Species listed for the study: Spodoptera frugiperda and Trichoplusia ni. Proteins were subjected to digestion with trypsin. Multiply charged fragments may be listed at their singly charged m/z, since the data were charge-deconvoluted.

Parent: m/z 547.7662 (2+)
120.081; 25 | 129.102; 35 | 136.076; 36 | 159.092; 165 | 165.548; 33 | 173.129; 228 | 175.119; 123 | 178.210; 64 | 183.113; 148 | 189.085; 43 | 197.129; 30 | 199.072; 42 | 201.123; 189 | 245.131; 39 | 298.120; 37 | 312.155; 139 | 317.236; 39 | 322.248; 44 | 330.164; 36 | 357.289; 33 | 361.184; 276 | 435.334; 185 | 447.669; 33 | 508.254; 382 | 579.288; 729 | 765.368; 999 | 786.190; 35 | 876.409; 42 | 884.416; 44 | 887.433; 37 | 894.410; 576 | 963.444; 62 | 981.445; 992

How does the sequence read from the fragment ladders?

Converting the precursor at m/z 547.7662 (2+) to neutral mass gives 1093.518 Da.

y series, read from the C-terminus, beginning at water plus a proton (19.018):
y1 175.119: +156.101 = R
y 361.184: +186.065 = a gap, perhaps W, or A + D, or E + G
y 508.254: +147.070 = F
y 579.288: +71.034 = A
y 765.368: +186.080 = W
y 894.410: +129.042 = E
y 981.445: +87.035 = S
Delta (MH+ - last y): 113.08 = L/I

b ladder from the N-terminus, baseline proton = 1.007:
b2 201.123: +200.116 = a gap, perhaps L/I + S, or T + V
b3 330.164: +129.041 = E

Reading, N- to C-terminus: LSEWAF[gap 186.065]R (unresolved stretches are given as masses). L stands for leucine or isoleucine, which have the same mass.

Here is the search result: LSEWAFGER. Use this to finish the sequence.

- GE: calculated 186.064, observed 186.065
The peptide's calculated mass is 1093.519 Da.

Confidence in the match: almost certain
Ion assignments:
120.081 F immonium
159.092 W immonium
173.129 a2
175.119 y1
183.113 b2-18
201.123 b2
312.155 b3-18
330.164 b3
361.184 y3
508.254 y4
579.288 y5
765.368 y6
894.410 y7
981.445 y8